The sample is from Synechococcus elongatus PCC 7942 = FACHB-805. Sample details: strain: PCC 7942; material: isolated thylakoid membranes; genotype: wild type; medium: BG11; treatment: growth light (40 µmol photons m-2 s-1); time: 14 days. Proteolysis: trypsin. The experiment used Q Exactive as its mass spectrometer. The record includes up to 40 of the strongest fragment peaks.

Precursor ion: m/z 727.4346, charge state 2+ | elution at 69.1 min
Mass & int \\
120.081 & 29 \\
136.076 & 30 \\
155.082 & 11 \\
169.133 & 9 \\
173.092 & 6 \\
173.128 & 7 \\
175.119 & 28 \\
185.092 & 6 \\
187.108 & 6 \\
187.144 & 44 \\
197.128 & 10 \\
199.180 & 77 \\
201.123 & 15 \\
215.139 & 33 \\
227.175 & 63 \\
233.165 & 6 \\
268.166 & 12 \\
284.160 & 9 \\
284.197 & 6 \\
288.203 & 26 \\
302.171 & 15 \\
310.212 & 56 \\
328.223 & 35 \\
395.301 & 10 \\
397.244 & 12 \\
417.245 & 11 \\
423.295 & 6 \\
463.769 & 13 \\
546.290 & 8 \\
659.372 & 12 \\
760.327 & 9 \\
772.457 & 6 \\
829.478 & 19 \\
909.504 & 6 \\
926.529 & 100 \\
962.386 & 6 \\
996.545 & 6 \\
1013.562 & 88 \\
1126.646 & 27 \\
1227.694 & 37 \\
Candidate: LLTISPGLLEELR
Posterior probability: 0.99
Lower-ranked matches: nothing close
Chemical formula: C66H116N16O20; Mass error: -0.4 ppm; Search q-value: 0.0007; Order taken from the database: none
Fragment matches: {"int(PG)": 155.08, "int(IS-CO)": 173.13, "y_1": 175.12, "int(SP)": 185.09, "int(LT-CO)": 187.14, "int(LT-H2O)": 197.13, "a_2": 199.18, "int(IS)": 201.12, "int(LT)": 215.14, "b_2": 227.18, "int(PGL)": 268.17, "int(TIS-H2O)": 284.16, "int(GLL)": 284.20, "y_2": 288.20, "int(TIS)": 302.17, "b_3-H2O": 310.21, "b_3": 328.22, "y_3": 417.25, "b_4-H2O": 423.30, "y_8 2+": 463.77, "y_4": 546.29, "y_5": 659.37, "y_6": 772.46, "y_7": 829.48, "y_8-NH3": 909.50, "y_8": 926.53, "y_9": 1013.56, "y_10": 1126.65, "y_11": 1227.69}